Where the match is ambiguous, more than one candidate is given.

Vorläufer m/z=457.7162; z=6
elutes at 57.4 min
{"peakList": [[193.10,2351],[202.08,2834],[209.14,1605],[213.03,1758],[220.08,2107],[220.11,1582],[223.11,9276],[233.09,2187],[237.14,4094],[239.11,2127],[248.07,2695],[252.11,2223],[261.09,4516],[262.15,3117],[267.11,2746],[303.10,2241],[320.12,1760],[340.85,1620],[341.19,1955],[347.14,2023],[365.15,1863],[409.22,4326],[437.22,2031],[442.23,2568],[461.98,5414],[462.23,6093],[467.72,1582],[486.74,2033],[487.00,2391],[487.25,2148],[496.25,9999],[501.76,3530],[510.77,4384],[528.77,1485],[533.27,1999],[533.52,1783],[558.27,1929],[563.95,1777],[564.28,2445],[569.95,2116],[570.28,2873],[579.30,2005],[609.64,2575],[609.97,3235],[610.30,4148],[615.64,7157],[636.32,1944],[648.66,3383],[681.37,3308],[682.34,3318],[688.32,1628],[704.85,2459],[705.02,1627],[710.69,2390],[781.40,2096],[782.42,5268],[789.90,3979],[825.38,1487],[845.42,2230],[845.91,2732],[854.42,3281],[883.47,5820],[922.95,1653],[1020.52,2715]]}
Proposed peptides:
1. NSYSC[Carbamidomethyl]SVVHEGLHNHHTTK[Carbamidomethyl]SFSR (90%)
Modified residues: carbamidomethylation on C5 and carbamidomethylation on K19; Error: +0.4 ppm; Intensity explained: 60%; Bonds covered: 17 of 22; Precursor neutral mass: 2740.254 Da; Order taken from the database: N1-S2, S4-C5, S6-V7, G11-L12, S22-R23
Ion assignments: 202.08 = b2, 209.14 = internal-VH-CO, 220.08 = internal-SC[Carbamidomethyl]-CO, 237.14 = internal-VH, 239.11 = internal-HT, 248.07 = internal-SC[Carbamidomethyl], 252.11 = internal-HN, 262.15 = y2, 267.11 = internal-HE, 340.85 = y8(3+), 341.19 = y5(2+), 347.14 = b3-H2O, 365.15 = b3, 409.22 = y3, 437.22 = internal-HEGL, 442.23 = y7(2+), 496.25 = y4, 501.76 = y8-H2O(2+), 510.77 = y8(2+), 569.95 = y14(3+), 570.28 = y14(3+) iso1, 579.30 = y9(2+), 615.64 = y15(3+), 636.32 = y10(2+), 648.66 = y16(3+), 681.37 = y5, 704.85 = y11(2+), 710.69 = y18(3+), 782.42 = y6, 789.90 = y13(2+), 845.42 = y14-H2O(2+), 845.91 = y14-NH3(2+), 854.42 = y14(2+), 883.47 = y7, 922.95 = y15(2+), 1020.52 = y8

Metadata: Digestion: trypsin. Instrument = Q Exactive HF; fragmentation = HCD.